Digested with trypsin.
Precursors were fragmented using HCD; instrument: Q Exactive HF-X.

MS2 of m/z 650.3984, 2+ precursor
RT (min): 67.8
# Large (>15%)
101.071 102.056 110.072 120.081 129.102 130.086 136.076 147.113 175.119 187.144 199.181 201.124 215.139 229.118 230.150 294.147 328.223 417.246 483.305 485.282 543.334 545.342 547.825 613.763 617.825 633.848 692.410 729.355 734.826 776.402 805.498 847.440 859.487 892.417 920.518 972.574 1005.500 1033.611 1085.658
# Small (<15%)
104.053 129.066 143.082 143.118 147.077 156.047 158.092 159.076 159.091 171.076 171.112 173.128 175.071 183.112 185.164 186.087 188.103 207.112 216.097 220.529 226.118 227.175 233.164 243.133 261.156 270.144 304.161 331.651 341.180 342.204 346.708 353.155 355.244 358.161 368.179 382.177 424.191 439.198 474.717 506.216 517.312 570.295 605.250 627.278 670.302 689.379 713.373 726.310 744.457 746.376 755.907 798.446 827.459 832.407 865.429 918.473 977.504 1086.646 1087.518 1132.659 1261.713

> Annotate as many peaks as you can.
102.056 -> Imm-E, 129.102 -> y1-18, 130.086 -> y1-17, 147.113 -> y1, 187.144 -> a2, 215.139 -> b2, 328.223 -> b3, 342.204 -> LID internal, 358.161 -> IDE internal, 543.334 -> y9^2, 744.457 -> y6, 859.487 -> y7, 972.574 -> y8, 1085.658 -> y9

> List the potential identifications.
1) TLLIDELNKLK: very high